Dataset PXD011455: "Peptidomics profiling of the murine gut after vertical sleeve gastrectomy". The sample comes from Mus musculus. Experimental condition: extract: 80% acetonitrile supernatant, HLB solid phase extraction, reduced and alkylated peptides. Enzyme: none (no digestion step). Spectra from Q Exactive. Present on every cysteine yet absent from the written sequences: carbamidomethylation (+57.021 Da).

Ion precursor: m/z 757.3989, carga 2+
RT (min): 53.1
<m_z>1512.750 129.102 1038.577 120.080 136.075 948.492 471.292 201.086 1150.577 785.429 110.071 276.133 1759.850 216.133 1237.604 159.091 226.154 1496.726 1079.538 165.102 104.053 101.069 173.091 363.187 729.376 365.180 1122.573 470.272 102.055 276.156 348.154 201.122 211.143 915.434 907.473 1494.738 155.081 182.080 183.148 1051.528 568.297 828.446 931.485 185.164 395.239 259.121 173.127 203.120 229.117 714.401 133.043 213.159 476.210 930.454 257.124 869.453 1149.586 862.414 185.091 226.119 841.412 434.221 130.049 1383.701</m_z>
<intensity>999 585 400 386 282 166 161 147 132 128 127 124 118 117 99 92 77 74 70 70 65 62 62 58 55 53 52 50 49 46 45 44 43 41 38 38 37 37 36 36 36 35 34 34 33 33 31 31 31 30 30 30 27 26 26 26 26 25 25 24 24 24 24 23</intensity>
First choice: AEFQPLVEEPKNL - near certain, 99%
PTMs: none
Theoretical neutral mass: 1512.7824 Da
Error: +0.6 ppm
Backbone bonds with an ion: 6 of 12
Protein match: Albumin (Alb, P07724)
Residues: 399-411
Neutral mass: 1512.783 Da
Stretches of unproven order: A1-E2, P5-L6, P10-L13
Assignments:
m/z 471.292: y4
m/z 729.376: y6
m/z 828.446: y7
m/z 1038.577: y9
m/z 201.086: b2
m/z 348.154: b3
m/z 476.210: b4
m/z 785.429: b7
m/z 229.117: y2-NH3
m/z 173.091: a2
m/z 568.297: internal PLVEE
m/z 102.055: imm E
m/z 120.080: imm F